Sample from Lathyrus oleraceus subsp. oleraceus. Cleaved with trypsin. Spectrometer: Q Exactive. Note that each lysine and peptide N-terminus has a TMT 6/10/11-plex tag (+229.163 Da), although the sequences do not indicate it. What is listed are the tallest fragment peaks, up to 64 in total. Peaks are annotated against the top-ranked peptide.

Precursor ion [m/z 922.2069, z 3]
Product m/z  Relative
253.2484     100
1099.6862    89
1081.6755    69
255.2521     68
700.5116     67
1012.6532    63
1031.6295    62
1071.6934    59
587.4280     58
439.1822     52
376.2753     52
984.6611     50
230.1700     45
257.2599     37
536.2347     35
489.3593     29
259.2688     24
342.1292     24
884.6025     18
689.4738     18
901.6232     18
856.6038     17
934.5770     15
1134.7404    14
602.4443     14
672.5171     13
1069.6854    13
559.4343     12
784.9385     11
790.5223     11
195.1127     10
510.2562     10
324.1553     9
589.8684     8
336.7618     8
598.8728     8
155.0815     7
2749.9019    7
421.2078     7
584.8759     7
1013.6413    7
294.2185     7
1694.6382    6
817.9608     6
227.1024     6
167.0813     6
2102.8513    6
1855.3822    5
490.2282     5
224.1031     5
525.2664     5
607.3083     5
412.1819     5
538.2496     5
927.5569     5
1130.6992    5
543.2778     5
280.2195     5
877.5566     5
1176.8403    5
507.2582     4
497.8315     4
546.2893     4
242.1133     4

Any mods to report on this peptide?
No modification to report.

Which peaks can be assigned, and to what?
internal PG: 155.08
internal PP: 195.11
internal PGS-H2O: 224.10
internal PE: 227.10
whole tag: 230.17
internal PGS: 242.11
b1++: 294.22
internal PPE: 324.16
internal PED: 342.13
y1: 376.28
internal PPPE: 421.21
internal PPED: 439.18
y2: 489.36
internal PPPED: 536.23
internal PPEDV: 538.25
internal PGSTSL: 543.28
a1: 559.43
b1: 587.43
b7-H2O++: 589.87
b7++: 598.87
y3: 602.44
a2: 672.52
y4: 689.47
b2: 700.51
y13++: 784.94
y5: 790.52
b11++: 817.96
a4: 856.60
y6: 877.56
b4: 884.60
y7: 934.58
a5: 984.66
b5: 1012.65
y8: 1031.63
a6: 1071.69
b6-H2O: 1081.68
b6: 1099.69
y9: 1130.70

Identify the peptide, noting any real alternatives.
KLPSQSPPPEDVPGSTSLIK
Confidence: 99%

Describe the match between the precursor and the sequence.
We calculate m/z 922.2070, so the error is -0.1 ppm.

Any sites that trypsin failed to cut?
The count is 1, after K1.